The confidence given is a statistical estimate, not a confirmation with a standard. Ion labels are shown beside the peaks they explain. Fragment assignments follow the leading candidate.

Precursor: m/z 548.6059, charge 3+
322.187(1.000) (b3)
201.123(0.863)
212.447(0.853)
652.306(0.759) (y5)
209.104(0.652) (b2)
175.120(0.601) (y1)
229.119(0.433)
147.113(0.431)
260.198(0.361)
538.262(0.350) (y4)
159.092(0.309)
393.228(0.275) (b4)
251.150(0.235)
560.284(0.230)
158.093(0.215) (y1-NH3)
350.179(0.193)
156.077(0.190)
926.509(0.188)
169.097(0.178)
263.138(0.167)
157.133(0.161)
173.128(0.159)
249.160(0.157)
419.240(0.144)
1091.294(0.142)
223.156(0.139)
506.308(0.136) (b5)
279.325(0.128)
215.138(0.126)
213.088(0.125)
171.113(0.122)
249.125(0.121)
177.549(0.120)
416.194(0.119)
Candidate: AHLALEEDLNSEFR (0.99)
Elemental formula: C71H110N20O25; Calculated mass: 1642.7951 Da; Precursor error: +0.5 ppm; Intensity explained: 38%; Protein match: Transcriptional regulator ATRX (ATRX, P46100); Residues: 405-418; Order not shown by the fragments: A1-H2, E6-L9, S11-F13

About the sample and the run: The origin of the sample is Homo sapiens. Dox induction 24 h, 50 µM biotin 1 h; RIPA lysis, streptavidin Sepharose pull-down, on-bead trypsin digest; nanoLC on Aurora C18 column, Q Exactive HF, DDA top-12. The protein sample was treated with trypsin for digestion. Instrument | Q Exactive HF. Note that fragments of known charge are reported as if singly charged.